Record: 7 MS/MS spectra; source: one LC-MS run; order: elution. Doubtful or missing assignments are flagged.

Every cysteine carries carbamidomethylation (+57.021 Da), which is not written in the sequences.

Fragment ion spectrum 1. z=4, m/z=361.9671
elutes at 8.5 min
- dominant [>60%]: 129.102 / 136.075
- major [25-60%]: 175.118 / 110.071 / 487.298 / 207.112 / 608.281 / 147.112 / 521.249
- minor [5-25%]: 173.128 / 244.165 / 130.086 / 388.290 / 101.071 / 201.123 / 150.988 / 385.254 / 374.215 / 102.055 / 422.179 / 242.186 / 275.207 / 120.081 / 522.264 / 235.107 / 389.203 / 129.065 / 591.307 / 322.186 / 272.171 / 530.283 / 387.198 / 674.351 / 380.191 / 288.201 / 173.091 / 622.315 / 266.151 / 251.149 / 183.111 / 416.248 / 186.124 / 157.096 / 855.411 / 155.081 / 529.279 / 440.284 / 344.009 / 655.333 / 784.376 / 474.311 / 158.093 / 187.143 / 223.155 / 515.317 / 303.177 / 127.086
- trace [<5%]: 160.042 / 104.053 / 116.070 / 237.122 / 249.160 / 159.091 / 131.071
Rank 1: TQSLELANSLKIK
Confidence in the match: tentative, 50%
Also possible: none
Neutral mass: 1443.839 Da
Fragment assignments: 101.07 [immonium Q], 102.06 [immonium E], 129.10 [y1-H2O], 130.09 [y1-NH3], 147.11 [y1], 242.19 [y2-H2O], 388.29 [y3], 655.33 [b6-NH3]

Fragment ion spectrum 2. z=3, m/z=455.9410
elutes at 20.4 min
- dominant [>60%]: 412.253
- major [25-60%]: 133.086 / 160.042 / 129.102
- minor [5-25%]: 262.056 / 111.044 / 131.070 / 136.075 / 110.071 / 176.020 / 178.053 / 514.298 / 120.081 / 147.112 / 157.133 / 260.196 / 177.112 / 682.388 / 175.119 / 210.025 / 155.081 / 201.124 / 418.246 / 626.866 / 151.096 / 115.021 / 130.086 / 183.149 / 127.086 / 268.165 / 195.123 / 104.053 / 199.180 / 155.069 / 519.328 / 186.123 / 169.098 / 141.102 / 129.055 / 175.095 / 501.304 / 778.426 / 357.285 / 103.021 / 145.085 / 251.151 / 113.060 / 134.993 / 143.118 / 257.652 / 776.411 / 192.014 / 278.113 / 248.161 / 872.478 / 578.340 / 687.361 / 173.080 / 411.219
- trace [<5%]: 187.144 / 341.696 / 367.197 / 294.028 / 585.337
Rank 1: LPGILGKDAPGVTK
Confidence in the match: good, 90%
Also possible: none
Error: -1.2 ppm | Bond coverage: 8 of 13 | Protein match: Glutamine-rich protein 2 (Qrich2, Q3V2A7) | Neutral mass: 1364.801 Da
Fragment assignments: 129.10 [y1-H2O], 130.09 [y1-NH3], 147.11 [y1], 183.15 [a2], 248.16 [y2], 251.15 [y5++], 268.17 [b3], 418.25 [y13+++], 501.30 [y5], 578.34 [y12++], 626.87 [y13++], 687.36 [y7], 872.48 [y9]

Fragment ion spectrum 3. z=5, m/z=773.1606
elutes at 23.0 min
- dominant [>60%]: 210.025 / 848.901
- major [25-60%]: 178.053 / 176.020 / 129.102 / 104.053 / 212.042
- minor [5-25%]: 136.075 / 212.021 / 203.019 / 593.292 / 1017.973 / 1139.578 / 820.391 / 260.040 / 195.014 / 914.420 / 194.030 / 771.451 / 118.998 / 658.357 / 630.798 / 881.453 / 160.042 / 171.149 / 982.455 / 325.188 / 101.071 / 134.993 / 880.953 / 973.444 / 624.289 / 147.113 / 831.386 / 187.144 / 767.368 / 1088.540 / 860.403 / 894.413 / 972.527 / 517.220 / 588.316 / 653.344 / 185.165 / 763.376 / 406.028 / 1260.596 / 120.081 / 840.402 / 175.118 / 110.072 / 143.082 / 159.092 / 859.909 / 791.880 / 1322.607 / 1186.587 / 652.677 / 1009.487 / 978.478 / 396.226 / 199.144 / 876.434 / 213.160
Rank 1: MCSLHDQLSHLPLEGSTGAMGGGSNGGAPPKRGSPGSEQ
Confidence in the match: good, 90%
Also possible: none
Error: +1.0 ppm | Bond coverage: 11 of 38 | Protein match: Testis-specific serine kinase substrate (Tsks, O54887) | Neutral mass: 3860.767 Da
Fragment assignments: 101.07 [immonium Q], 104.05 [immonium M], 110.07 [immonium H], 517.22 [y5], 763.38 [y16++], 791.88 [y17++], 820.39 [y18++], 831.39 [b14++], 840.40 [y19-NH3++], 848.90 [y19++], 859.91 [b15++], 894.41 [b16-H2O++], 914.42 [y20++], 973.44 [b18-H2O++], 982.46 [b18++], 1017.97 [b19++], 1139.58 [y11], 1322.61 [b11]

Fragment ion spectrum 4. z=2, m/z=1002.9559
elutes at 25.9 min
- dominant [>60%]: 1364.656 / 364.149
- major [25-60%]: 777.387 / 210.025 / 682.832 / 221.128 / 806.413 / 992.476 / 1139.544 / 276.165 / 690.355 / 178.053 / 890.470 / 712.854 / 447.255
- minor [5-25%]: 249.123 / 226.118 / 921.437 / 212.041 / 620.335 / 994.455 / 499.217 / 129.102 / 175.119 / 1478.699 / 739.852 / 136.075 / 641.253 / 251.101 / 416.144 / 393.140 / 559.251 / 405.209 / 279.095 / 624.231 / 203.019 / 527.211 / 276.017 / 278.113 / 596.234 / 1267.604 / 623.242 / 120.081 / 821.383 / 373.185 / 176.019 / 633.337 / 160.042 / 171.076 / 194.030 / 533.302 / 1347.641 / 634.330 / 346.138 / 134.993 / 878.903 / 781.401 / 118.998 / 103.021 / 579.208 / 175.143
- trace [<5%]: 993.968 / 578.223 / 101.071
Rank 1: TFDYNPQFADWSKETR
Confidence in the match: firm, 99%
Also possible: none
Error: -2.0 ppm | Bond coverage: 14 of 15 | Protein match: Piwi-like protein 1 (Piwil1, Q9JMB7) | Neutral mass: 2003.897 Da
Fragment assignments: 101.07 [immonium Q], 120.08 [immonium F], 136.08 [immonium Y], 175.12 [y1], 221.13 [a2], 226.12 [int. PQ], 249.12 [b2], 251.10 [int. DY-CO], 276.17 [y2], 278.11 [int. YN], 279.10 [int. DY], 346.14 [b3-H2O], 364.15 [b3], 373.19 [int. PQF], 393.14 [int. DYN], 405.21 [y3], 499.22 [a4], 527.21 [b4], 533.30 [y4], 559.25 [int. PQFAD], 620.34 [y5], 623.24 [b5-H2O], 624.23 [b5-NH3], 641.25 [b5], 682.83 [y11++], 739.85 [y12++], 806.41 [y6], 821.38 [y13++], 878.90 [y14++], 921.44 [y7], 992.48 [y8], 1139.54 [y9], 1267.60 [y10], 1364.66 [y11], 1478.70 [y12]

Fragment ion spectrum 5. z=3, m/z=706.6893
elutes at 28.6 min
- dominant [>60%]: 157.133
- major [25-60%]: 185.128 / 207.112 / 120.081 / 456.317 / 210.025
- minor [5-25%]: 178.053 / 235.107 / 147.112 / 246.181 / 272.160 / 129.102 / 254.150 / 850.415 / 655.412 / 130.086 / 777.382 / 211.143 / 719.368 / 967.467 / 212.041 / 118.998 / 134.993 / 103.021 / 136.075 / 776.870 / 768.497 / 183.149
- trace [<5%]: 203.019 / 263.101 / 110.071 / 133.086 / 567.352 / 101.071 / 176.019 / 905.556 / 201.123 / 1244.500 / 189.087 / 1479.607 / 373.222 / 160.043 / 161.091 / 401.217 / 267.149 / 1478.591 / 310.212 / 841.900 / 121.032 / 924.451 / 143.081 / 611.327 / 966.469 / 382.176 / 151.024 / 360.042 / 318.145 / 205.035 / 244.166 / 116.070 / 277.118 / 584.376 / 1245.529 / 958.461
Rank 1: AISFFDTDSDNHLAQPLVK
Confidence in the match: firm, 99%
Also possible: none
Error: +1.5 ppm | Bond coverage: 12 of 18 | Protein match: ATP-dependent RNA helicase DDX4 (Ddx4, Q61496) | Neutral mass: 2117.046 Da
Fragment assignments: 101.07 [immonium Q], 110.07 [immonium H], 120.08 [immonium F], 129.10 [y1-H2O], 130.09 [y1-NH3], 147.11 [y1], 157.13 [a2], 183.15 [int. PL-CO], 185.13 [b2], 201.12 [int. IS], 207.11 [int. SF-CO], 211.14 [int. PL], 235.11 [int. SF], 244.17 [a3], 246.18 [y2], 254.15 [b3-H2O], 263.10 [int. FD], 272.16 [b3], 310.21 [int. PLV], 382.18 [int. SFF], 401.22 [b4-H2O], 456.32 [y4], 567.35 [y5-NH3], 584.38 [y5], 611.33 [y11++], 655.41 [y6], 719.37 [y13++], 768.50 [y7], 841.90 [y15-NH3++], 850.42 [y15++], 905.56 [y8], 958.46 [y17-H2O++], 967.47 [y17++]

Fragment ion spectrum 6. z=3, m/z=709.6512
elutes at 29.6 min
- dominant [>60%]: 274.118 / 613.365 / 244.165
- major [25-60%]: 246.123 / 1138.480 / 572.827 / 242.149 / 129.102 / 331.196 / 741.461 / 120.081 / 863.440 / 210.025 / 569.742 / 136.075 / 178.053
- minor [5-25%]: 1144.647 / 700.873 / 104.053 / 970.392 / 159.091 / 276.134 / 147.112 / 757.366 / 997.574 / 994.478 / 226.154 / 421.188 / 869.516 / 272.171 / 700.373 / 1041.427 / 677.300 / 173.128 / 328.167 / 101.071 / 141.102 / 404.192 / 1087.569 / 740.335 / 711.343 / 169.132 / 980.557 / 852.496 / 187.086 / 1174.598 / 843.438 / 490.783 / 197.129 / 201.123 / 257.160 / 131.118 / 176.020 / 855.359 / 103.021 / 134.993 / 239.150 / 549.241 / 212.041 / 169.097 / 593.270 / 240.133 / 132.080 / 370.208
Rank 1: LQMPVMGMTPADDFCQGTK
Confidence in the match: firm, 99%
Also possible: none
Error: +0.6 ppm | Bond coverage: 9 of 18 | Protein match: Dihydropyrimidinase-related protein 4 (Dpysl4, O35098) | Neutral mass: 2125.932 Da
Fragment assignments: 101.07 [immonium Q], 104.05 [immonium M], 120.08 [immonium F], 129.10 [y1-H2O], 147.11 [y1], 242.15 [b2], 569.74 [y10++], 593.27 [y5], 740.34 [y6], 757.37 [b7], 855.36 [y7], 970.39 [y8], 1041.43 [y9], 1138.48 [y10]

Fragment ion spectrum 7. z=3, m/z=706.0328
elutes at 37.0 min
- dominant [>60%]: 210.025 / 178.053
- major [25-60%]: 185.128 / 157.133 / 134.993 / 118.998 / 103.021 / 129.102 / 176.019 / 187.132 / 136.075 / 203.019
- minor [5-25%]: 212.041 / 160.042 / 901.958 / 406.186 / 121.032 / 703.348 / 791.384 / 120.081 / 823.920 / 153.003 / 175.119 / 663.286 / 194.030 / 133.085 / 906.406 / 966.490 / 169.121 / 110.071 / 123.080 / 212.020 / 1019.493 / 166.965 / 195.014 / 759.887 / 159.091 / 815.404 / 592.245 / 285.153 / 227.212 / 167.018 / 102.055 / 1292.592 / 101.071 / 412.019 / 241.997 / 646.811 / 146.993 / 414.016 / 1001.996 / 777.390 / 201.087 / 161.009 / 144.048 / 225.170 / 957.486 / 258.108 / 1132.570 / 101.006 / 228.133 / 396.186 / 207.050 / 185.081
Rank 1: LAEGVQLLCLIDKAADACR
Confidence in the match: firm, 99%
Also possible: none
Error: -2.4 ppm | Bond coverage: 15 of 18 | Protein match: WD repeat-containing protein 11 (Wdr11, Q8K1X1) | Neutral mass: 2115.077 Da
Fragment assignments: 101.07 [immonium Q], 102.06 [immonium E], 157.13 [a2], 175.12 [y1], 185.13 [b2], 258.11 [int. AEG], 285.15 [int. GVQ], 406.19 [y3], 592.25 [y5], 646.81 [y11++], 663.29 [y6], 703.35 [y12++], 759.89 [y13++], 791.38 [y7], 815.40 [y14-NH3++], 823.92 [y14++], 901.96 [y16++], 906.41 [y8], 957.49 [y17-H2O++], 966.49 [y17++], 1002.00 [y18++], 1019.49 [y9], 1132.57 [y10], 1292.59 [y11]

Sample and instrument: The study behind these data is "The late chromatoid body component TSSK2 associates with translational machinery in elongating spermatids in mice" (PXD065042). Derived from Mus musculus. Sample details: strain: C57BL/6; material: testis lysate; treatment: anti-TSSK2 immunoprecipitation; extract: co-immunoprecipitation on Protein G beads. Proteins were cut into peptides with trypsin. Spectra were acquired by HCD fragmentation; the instrument was Q Exactive HF.